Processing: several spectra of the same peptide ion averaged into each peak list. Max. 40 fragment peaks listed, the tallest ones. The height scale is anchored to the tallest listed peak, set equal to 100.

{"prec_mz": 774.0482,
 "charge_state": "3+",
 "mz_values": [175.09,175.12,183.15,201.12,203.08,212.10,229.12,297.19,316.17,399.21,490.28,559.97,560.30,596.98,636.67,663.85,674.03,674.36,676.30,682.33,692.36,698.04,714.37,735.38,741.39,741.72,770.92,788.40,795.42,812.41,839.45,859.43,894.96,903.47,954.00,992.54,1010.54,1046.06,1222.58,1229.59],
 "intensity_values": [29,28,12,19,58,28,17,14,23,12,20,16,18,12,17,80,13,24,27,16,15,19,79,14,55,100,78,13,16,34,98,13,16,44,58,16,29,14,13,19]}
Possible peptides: {"MALTQHLTPSRS[Phospho]QGLEAMIR": 0.55, "MALTQHLTPS[Phospho]RSQGLEAMIR": 0.40}
The site of the modification is ambiguous.
Ions assigned (top candidate): y1 at 175.12, y4 at 490.28, b2 at 203.08, b3 at 316.17, b6 at 682.33, b7 at 795.42, y10-18 at 1222.58, y12-98^2 at 663.85, y14-98^2 at 770.92, y15-98^2 at 839.45, y16-98^2 at 903.47, y17-98^2 at 954.00, y18-98^2 at 1010.54, y19-98^2 at 1046.06, b4-18 at 399.21, a2 at 175.09, p-98^3 at 741.39, p-98^3 isotope at 741.72

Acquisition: Taxon: Escherichia coli. Fragmentation | HCD.